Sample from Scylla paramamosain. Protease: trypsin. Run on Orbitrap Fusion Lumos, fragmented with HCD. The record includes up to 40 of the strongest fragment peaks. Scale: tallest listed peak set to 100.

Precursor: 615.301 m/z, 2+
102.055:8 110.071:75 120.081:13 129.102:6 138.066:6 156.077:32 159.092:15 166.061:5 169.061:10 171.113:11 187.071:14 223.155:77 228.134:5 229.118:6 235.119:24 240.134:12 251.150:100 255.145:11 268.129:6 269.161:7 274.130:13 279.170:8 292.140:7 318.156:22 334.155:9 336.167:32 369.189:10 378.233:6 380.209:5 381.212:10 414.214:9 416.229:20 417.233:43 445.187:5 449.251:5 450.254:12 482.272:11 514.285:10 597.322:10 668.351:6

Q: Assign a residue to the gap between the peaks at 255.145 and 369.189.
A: Gap: 114.044 | Match: asparagine (N) | Residue mass: 114.043

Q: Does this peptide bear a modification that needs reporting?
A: No modification to report.

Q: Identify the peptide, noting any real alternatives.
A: EGVEFWLNVH
How sure: firm, 99%
Competing matches: none

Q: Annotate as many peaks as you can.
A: 102.06 a1+; 110.07 imm H; 120.08 imm F; 138.07 y1-H2O+; 156.08 y1+; 159.09 imm W; 169.06 b2-H2O+; 187.07 b2+; 255.15 y2+; 268.13 b3-H2O+; 369.19 y3+; 414.21 int(WLN); 482.27 y4+; 668.35 y5+

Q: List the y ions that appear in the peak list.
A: y1, y2, y3, y4 and y5.

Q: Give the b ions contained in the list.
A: b2.

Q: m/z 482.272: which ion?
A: Peak m/z 482.272 -> y4+: the last 4 residues (LNVH), charge 1+.